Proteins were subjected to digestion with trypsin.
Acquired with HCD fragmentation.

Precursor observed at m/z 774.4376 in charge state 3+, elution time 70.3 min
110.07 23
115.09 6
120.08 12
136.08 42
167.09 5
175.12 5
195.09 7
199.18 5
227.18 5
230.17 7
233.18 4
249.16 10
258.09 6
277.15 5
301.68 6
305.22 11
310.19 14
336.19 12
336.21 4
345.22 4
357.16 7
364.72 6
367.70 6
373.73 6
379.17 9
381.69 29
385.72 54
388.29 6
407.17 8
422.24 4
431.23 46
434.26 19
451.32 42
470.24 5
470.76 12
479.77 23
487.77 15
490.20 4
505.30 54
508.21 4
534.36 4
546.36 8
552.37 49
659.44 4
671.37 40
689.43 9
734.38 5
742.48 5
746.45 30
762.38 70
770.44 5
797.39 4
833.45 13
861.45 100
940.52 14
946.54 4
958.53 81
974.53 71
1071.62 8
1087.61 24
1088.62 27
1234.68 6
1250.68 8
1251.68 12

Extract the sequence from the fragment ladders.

Precursor at m/z 774.4376 and 3+, hence neutral mass 2320.291 Da.

The y series goes from the C-terminus, and its starting value is water plus a proton (19.018):
y1 451.32: +432.30 = K(+304.21)
y2 552.37: +101.05 = T
y3 689.43: +137.06 = H
y4 746.45: +57.02 = G
y6 958.53: +212.08 = a gap that could be D + P
y7 1071.62: +113.09 = L/I
y8 1234.68: +163.06 = Y
Last y ion to whole peptide (MH+): 1086.62 = residues not identified by this step

b-ion series, N-terminus onward, starting at 1.007 (a proton):
b1 434.26: +433.25 = E with the terminal +304.21
b2 505.30: +71.04 = A
b4 762.38: +257.08 = a gap that could be C(+57.02) + P
b5 861.45: +99.07 = V
b6 974.53: +113.08 = L/I
b7 1087.61: +113.08 = L/I
b8 1250.68: +163.07 = Y

Sequence with mass gaps: [TMTpro]-EA[gap 257.08]VLLYL[gap 212.08]GHTK[TMTpro]. L stands for leucine or isoleucine, which have the same mass.

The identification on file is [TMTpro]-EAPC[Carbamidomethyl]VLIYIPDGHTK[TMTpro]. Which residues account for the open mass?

257.08 = PC[Carbamidomethyl] (calculated 257.083)
212.08 = PD (calculated 212.080)
Total: 2320.275 Da calculated, 2320.291 Da from the precursor.

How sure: very likely, 90%
Fragment annotation: 451.32: y(1); 552.37: y(2); 689.43: y(3); 345.22: y(3)++; 746.45: y(4); 373.73: y(4)++; 958.53: y(6); 479.77: y(6)++; 1071.62: y(7); 1234.68: y(8); 434.26: b(1); 505.30: b(2); 762.38: b(4); 861.45: b(5); 974.53: b(6); 1087.61: b(7); 1250.68: b(8); 534.36: y(2)-H2O; 336.21: y(3)-H2O++; 364.72: y(4)-H2O++; 422.24: y(5)-H2O++; 940.52: y(6)-H2O; 470.76: y(6)-H2O++; 734.38: a(4); 833.45: a(5); 946.54: a(6); 167.09: int(GH-CO); 195.09: int(GH); 199.18: int(LI-CO); 227.18: int(LI); 249.16: int(IY-CO); 258.09: int(PC[Carbamidomethyl]); 277.15: int(IY); 357.16: int(PC[Carbamidomethyl]V); 407.17: int(PDGH); 470.24: int(PC[Carbamidomethyl]VL); 508.21: int(PDGHT); 110.07: imm. H; 136.08: imm. Y; 305.22: intact tag; 1088.62: b(7) 13C; 1251.68: b(8) 13C